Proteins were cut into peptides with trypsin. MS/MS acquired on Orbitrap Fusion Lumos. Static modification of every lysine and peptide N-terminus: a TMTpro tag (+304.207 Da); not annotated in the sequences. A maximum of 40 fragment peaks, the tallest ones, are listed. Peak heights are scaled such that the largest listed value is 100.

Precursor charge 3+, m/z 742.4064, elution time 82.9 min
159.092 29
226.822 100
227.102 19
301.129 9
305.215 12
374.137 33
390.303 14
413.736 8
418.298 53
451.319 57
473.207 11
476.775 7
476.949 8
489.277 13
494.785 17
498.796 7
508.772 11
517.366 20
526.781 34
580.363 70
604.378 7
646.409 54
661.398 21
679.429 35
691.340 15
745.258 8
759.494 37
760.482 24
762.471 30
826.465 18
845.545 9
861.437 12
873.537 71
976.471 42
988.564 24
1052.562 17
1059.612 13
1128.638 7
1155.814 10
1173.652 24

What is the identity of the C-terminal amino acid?
That is lysine (K).

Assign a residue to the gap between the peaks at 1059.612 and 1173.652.
gap=114.040; residue=asparagine (N); residue mass=114.043

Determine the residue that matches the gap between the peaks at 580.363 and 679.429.
The step is 99.066; valine (V) has residue mass 99.068 and matches it.

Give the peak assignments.
451.319 = y1, 580.363 = y2, 679.429 = y3, 826.465 = y4, 413.736 = y4++, 1052.562 = y6, 526.781 = y6++, 418.298 = b1, 517.366 = b2, 646.409 = b3, 759.494 = b4, 873.537 = b5, 1059.612 = b6, 1173.652 = b7, 762.471 = y4-CH4SO, 988.564 = y6-CH4SO, 494.785 = y6-CH4SO++, 390.303 = a1, 845.545 = a5, 227.102 = internal PE, 301.129 = internal NW, 374.137 = internal PEM[+15.9949], 473.207 = internal PEM[+15.9949]V, 159.092 = immonium W, 305.215 = whole tag

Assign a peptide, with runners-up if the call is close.
IVELNWNPEM[+15.9949]VEK [99%]